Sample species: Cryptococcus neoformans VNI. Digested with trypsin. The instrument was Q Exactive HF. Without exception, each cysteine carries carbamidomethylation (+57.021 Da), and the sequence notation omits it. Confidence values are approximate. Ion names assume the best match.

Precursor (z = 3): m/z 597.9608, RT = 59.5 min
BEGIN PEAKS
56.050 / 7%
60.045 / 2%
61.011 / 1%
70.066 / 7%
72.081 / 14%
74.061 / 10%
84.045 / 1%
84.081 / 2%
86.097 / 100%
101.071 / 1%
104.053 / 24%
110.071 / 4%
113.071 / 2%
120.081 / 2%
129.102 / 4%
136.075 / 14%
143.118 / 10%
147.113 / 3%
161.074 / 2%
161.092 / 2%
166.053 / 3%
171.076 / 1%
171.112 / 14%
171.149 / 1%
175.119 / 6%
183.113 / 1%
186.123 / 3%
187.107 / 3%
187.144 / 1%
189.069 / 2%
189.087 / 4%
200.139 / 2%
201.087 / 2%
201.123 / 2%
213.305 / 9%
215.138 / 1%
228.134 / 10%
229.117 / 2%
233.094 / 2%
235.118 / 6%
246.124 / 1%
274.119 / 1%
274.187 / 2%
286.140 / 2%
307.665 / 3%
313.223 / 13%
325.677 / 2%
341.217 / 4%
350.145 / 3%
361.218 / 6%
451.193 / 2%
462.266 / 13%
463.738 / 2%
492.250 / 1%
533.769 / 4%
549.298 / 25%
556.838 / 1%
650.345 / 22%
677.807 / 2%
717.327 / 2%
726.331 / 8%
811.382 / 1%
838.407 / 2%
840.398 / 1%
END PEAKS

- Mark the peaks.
  175.119,y1+ +R
274.187,y2+ +V
361.218,y3+ +S
462.266,y4+ +T
549.298,y5+ +S
650.345,y6+ +T
325.677,y6++
838.407,y8+ +GM
677.807,y12++
726.331,y13++ +P
811.382,y15++ +GI
171.112,b2+ +LG
228.134,b3+ +G
341.217,b4+ +I
717.327,y13-H2O++
143.118,a2+
200.139,a3+
313.223,a4+
161.074,int GM-CO
161.092,int TS-CO
171.076,int TS-H2O
187.107,int SV
189.069,int GM
189.087,int TS
233.094,int MT
235.118,int PH
350.145,int PHD
451.193,int PHDT
60.045,immonium S
70.066,immonium P
72.081,immonium V
74.061,immonium T
86.097,immonium L/I
104.053,immonium M
110.071,immonium H
136.075,immonium Y

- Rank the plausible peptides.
  LGGIPHDTYGMTSTSVR (99%)

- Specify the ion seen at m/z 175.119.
  m/z 175.119 is assigned as y1+, that is, the last residue (R), charge 1+.

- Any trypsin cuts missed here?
  Zero missed sites.

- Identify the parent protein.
  NAD-specific glutamate dehydrogenase (CNAG_00879, J9VU39), residues 693 to 709.